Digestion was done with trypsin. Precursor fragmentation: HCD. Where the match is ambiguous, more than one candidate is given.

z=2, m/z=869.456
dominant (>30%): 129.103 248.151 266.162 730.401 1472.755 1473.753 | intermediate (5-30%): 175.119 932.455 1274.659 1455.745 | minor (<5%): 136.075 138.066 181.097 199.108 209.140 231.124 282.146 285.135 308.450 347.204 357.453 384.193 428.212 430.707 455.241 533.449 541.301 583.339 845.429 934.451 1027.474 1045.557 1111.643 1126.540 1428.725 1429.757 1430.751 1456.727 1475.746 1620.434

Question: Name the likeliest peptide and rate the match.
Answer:
#1 HKPTTQISDFHVATR, 0.98

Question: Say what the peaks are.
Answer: 1473.753 -> y13 iso1, 1472.755 -> y13, 730.401 -> y6, 266.162 -> b2, 248.151 -> b2-H2O, 932.455 -> y8, 175.119 -> y1, 1455.745 -> y13-NH3, 1274.659 -> y11, 541.301 -> int. PTTQI, 1045.557 -> y9, 199.108 -> int. PT, 285.135 -> int. FH, 845.429 -> y7, 347.204 -> y3, 583.339 -> y5, 181.097 -> int. PT-H2O, 455.241 -> int. FHVA, 428.212 -> int. PTTQ

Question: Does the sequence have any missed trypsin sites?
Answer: It has none.